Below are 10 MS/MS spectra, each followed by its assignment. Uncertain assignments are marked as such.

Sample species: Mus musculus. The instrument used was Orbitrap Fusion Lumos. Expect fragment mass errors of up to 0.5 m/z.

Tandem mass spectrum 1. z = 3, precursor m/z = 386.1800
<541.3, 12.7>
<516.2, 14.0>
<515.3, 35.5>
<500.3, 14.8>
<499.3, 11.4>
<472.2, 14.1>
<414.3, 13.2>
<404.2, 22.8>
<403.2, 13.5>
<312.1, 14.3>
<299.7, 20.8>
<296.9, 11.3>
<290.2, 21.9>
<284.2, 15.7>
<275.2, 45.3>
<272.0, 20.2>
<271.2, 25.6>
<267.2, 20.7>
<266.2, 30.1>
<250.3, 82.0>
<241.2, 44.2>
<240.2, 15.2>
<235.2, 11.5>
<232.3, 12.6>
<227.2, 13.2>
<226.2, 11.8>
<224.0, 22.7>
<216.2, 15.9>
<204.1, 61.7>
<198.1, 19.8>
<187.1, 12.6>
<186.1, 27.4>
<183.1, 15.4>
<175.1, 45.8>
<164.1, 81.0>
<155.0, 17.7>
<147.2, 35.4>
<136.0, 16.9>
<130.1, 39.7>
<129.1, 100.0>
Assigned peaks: y1-H2O = 129.1; y1 = 147.2; y2-H2O = 186.1; b2-H2O = 198.1; y2 = 204.1; b2 = 216.2; y3 = 275.2; y4 = 404.2; b4-H3PO4 = 414.3
Ranked matches:
- SKES[Phospho]LQEAGK, probability 85%
- S[Phospho]KESLQEAGK, probability 10%
These differ only in where the modification sits.
Mass error: +0.8 ppm
Species: Mus musculus

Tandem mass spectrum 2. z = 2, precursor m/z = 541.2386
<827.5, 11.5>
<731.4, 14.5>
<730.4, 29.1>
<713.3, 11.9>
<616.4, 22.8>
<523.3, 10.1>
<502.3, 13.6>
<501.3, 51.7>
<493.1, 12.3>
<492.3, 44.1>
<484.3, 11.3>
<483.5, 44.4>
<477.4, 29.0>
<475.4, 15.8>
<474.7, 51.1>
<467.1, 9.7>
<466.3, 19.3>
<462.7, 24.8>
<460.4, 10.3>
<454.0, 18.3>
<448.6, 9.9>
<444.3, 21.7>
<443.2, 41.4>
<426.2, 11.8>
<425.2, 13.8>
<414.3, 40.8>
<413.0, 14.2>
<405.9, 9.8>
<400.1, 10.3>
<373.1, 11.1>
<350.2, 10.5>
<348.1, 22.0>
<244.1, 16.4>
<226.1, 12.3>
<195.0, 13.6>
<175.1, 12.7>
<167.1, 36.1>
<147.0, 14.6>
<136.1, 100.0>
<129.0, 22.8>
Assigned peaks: y1-H2O = 129.0; y1 = 147.0; y2-H2O = 226.1; y2 = 244.1; y7^2 = 414.3; precursor-H3PO4^2 = 492.3; y4 = 501.3; y4+i = 502.3; y5 = 616.4; y6 = 730.4; y6+i = 731.4; y7 = 827.5
Ranked matches:
- SS[Phospho]PNDTRPK, probability 90%
- S[Phospho]SPNDTRPK, probability 10%
These differ only in where the modification sits.
Mass error: +2.4 ppm
Species: Mus musculus

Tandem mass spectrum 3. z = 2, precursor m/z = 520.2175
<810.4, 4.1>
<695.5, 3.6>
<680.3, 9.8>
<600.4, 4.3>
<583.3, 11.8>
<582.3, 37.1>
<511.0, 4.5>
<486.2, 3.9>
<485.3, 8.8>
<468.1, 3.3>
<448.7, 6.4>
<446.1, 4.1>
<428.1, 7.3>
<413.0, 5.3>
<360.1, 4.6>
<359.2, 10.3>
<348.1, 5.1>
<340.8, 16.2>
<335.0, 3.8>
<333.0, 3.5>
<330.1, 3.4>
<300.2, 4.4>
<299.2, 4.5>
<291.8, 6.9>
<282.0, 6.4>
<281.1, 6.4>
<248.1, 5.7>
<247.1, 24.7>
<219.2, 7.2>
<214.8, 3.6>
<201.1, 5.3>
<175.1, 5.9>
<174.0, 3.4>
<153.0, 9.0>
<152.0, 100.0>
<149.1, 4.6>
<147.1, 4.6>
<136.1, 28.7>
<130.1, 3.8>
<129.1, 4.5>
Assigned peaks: y1 = 175.1; a2 = 219.2; b2 = 247.1; y6^2 = 340.8; y3 = 359.2; y4-H3PO4 = 428.1; y5-H3PO4 = 485.3; y5-H3PO4+i = 486.2; y6-H3PO4 = 582.3; y6-H3PO4+i = 583.3; y6 or b7-H3PO4 = 680.3; y7-H3PO4 = 695.5; y8-H3PO4 = 810.4
Ranked matches:
- MDLPGS[Phospho]PSR, probability 98%
Mass error: -0.1 ppm
Species: Mus musculus

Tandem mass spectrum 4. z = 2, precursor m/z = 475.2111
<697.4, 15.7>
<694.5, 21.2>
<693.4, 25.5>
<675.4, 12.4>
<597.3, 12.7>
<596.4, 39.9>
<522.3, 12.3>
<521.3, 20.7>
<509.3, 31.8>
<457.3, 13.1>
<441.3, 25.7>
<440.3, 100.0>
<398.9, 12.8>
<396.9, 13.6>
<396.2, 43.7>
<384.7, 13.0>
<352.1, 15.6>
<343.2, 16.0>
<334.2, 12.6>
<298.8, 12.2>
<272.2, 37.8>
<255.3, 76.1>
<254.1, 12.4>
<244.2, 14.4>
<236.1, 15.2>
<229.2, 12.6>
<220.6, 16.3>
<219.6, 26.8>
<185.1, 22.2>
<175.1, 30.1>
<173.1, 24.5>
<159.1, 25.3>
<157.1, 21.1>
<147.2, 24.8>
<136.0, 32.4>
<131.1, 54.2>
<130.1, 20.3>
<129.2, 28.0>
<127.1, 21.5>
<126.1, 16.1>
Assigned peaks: a2 = 131.1; y1-H2O = 157.1; b2 = 159.1; y1 = 175.1; y2-H2O = 254.1; y2 = 272.2; y6-H3PO4^2 = 298.8; y3 or b4 = 343.2; y7^2 = 396.2; y4 = 440.3; y4+i = 441.3; y5-H3PO4 or b6-H3PO4 = 509.3; y6-H3PO4 = 596.4; y6-H3PO4+i = 597.3; y7-H3PO4 = 693.4
Ranked matches:
- SAPSS[Phospho]PAPR, probability 95%
- SAPS[Phospho]SPAPR, probability 5%
These differ only in where the modification sits.
Mass error: +1.1 ppm
Species: Mus musculus

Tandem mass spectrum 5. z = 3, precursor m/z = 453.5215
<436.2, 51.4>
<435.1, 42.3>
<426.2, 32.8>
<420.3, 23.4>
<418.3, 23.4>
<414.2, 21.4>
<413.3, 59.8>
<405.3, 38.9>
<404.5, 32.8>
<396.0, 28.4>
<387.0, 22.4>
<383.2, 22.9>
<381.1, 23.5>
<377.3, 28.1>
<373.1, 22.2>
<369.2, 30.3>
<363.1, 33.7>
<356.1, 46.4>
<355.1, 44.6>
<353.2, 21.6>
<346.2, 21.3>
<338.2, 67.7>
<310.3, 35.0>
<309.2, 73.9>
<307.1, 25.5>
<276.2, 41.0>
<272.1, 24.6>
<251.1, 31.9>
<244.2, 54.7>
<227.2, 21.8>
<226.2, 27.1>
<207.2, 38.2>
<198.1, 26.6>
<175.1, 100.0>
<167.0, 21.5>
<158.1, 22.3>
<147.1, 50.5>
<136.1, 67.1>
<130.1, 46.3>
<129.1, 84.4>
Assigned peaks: y1-NH3 = 158.1; y1 = 175.1; b2-H3PO4 = 198.1; y2 = 276.2; y3 = 413.3; y3+i = 414.2
Ranked matches:
- KS[Phospho]PSADS[Phospho]IHTR, probability 50%
- KS[Phospho]PS[Phospho]ADSIHTR, probability 45%
These differ only in where the modification sits.
Species: Mus musculus

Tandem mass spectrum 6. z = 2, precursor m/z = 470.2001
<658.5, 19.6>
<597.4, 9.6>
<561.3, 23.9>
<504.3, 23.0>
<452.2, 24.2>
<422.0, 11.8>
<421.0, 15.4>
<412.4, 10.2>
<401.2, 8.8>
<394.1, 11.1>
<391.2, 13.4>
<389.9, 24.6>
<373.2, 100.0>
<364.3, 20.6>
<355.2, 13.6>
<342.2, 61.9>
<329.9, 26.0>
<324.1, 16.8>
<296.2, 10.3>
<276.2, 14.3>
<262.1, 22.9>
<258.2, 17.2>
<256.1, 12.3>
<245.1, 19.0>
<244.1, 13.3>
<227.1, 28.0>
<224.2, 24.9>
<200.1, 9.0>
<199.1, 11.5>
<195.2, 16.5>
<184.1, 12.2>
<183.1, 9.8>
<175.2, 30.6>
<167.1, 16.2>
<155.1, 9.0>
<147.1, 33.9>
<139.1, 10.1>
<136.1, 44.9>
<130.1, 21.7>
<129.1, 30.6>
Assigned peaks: y1 = 175.2; b3-H3PO4 = 184.1; y2-NH3 = 245.1; y2 = 262.1; y6^2 = 329.9; y3-H2O = 373.2; y3 = 391.2; y4 = 504.3; y5 = 561.3; y6 = 658.5
Ranked matches:
- GGS[Phospho]PGLESR, probability 99%
Mass error: -0.2 ppm
Species: Mus musculus

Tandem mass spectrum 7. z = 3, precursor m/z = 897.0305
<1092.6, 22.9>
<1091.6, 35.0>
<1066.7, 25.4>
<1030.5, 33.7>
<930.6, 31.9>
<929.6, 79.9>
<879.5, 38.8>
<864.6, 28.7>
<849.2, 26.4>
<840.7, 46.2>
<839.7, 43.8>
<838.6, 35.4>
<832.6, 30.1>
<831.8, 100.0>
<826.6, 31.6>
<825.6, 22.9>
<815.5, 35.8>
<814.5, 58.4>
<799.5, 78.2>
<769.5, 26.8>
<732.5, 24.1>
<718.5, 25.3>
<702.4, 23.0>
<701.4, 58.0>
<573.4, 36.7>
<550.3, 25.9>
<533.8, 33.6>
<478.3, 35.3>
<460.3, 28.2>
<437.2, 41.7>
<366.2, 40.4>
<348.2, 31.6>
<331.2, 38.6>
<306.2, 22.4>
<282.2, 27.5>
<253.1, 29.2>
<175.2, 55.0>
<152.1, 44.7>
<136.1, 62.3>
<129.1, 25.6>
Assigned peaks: -
Ranked matches: not identified

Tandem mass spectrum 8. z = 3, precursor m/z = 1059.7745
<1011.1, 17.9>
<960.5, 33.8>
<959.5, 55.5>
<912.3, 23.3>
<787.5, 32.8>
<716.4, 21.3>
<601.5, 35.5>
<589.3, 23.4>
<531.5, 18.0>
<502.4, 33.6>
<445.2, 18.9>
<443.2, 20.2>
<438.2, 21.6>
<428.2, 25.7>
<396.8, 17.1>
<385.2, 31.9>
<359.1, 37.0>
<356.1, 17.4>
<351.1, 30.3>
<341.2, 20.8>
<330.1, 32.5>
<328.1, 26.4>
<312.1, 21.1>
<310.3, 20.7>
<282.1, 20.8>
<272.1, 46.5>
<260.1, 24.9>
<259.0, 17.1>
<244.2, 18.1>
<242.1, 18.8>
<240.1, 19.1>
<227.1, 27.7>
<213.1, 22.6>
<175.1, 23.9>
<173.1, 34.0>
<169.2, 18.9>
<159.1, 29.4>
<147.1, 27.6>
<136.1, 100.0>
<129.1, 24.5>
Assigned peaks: -
Ranked matches: unidentified

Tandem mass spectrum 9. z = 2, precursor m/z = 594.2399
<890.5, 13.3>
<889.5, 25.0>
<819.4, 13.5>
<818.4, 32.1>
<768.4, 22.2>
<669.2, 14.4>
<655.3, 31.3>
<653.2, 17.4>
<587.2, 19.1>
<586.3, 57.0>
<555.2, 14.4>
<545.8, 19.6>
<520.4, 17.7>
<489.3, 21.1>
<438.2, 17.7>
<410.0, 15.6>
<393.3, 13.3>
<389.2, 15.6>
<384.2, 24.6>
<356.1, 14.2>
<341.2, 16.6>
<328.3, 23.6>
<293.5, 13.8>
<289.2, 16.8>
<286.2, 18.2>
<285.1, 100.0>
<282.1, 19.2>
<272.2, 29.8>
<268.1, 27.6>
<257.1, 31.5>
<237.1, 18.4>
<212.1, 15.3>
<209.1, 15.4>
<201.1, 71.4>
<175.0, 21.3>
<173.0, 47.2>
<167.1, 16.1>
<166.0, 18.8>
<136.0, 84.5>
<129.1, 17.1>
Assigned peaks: immonium Y = 136.0; a2 = 173.0; y1 = 175.0; b2 = 201.1; b3 or y2-NH3 = 272.2; y2 = 289.2; y6-H3PO4^2 = 328.3; y4 = 489.3; y5 = 586.3; y5+i = 587.2; y6-H3PO4 = 655.3; y7-H3PO4 = 818.4; y7-H3PO4+i = 819.4; y8-H3PO4 = 889.5; y8-H3PO4+i = 890.5
Ranked matches:
- AEAYS[Phospho]PAENR, probability 99%
Mass error: -0.3 ppm
Species: Mus musculus

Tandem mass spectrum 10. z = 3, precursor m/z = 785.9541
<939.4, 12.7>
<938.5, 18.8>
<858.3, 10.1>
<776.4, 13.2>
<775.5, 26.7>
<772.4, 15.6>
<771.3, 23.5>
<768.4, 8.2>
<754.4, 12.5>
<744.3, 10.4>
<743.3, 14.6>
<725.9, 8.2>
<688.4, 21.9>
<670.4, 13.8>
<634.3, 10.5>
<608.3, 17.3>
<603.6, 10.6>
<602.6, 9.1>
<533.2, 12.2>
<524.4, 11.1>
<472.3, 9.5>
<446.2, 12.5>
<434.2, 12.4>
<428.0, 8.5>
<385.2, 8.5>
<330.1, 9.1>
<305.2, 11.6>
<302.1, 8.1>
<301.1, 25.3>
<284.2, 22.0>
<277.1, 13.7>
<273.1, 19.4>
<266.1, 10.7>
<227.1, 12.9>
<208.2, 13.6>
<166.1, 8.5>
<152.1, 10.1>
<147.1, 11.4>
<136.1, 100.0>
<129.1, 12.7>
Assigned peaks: y1-H2O = 129.1; immonium Y = 136.1; y1 = 147.1; a2 = 273.1; y2 = 284.2; b2 = 301.1; y3 = 385.2; b3-H2O = 446.2; y4 = 472.3; b4-H2O = 533.2; b5 = 608.3; y6-H2O = 670.4; y6 = 688.4; a6 = 743.3; b6 = 771.3; y7 = 775.5; y7+i = 776.4; b7 = 858.3; y8 = 938.5; y8+i = 939.4
Ranked matches:
- HYYSGYSS[Phospho]S[Phospho]PEYSSESTHK, probability 70%
- HYYSGYS[Phospho]SS[Phospho]PEYSSESTHK, probability 15%
- HYYSGYS[Phospho]S[Phospho]SPEYSSESTHK, probability 5%
These differ only in where the modification sits.
Species: Mus musculus